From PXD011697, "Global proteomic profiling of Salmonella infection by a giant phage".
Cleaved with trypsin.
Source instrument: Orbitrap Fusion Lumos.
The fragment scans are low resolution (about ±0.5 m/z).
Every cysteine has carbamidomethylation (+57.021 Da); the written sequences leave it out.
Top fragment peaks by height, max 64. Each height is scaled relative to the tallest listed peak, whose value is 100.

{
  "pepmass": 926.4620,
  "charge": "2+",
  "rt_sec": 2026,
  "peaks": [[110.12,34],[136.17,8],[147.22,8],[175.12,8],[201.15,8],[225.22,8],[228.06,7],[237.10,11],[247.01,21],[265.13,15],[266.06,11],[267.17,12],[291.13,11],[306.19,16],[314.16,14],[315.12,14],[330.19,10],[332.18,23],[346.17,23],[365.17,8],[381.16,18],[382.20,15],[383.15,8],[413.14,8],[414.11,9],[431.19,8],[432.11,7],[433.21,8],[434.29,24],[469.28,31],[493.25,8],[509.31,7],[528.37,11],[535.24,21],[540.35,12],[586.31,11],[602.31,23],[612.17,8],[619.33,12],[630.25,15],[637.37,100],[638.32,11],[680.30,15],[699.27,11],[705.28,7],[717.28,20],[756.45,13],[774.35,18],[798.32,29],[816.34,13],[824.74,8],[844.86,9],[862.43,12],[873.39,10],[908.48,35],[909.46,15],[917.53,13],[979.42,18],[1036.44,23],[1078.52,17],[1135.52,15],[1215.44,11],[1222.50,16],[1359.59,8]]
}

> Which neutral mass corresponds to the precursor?
1850.909 Da, found by subtracting 1.00728 from the m/z and multiplying the difference by 2.

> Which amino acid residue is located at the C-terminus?
It is lysine (K).

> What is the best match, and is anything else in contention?
YTVEHSVYVHPAHQGK
Reliability: confident, 99%

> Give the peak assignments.
110.12 -> Imm-H | 147.22 -> y1 | 237.10 -> a2 | 247.01 -> b2-H2O | 265.13 -> b2 | 314.16 -> y3-H2O | 332.18 -> y3 | 346.17 -> b3-H2O | 469.28 -> y4 | 493.25 -> b4 | 540.35 -> y5 | 602.31 -> a5 | 612.17 -> b5-H2O | 619.33 -> y6-H2O | 630.25 -> b5 | 637.37 -> y6 | 638.32 -> y6 iso1 | 680.30 -> y12++ | 699.27 -> b6-H2O | 717.28 -> b6 | 756.45 -> y7-H2O | 774.35 -> y7 | 798.32 -> b7-H2O | 816.34 -> b7 | 873.39 -> y8 | 917.53 -> precursor-H2O++ | 979.42 -> b8 | 1036.44 -> y9 | 1078.52 -> b9 | 1135.52 -> y10 | 1215.44 -> b10 | 1222.50 -> y11 | 1359.59 -> y12

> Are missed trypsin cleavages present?
There are none.

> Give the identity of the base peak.
m/z 637.37 is identified as y6, representing the last 6 residues (PAHQGK), charge 1+.

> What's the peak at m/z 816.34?
m/z 816.34 is identified as b7, representing the first 7 residues (YTVEHSV), charge 1+.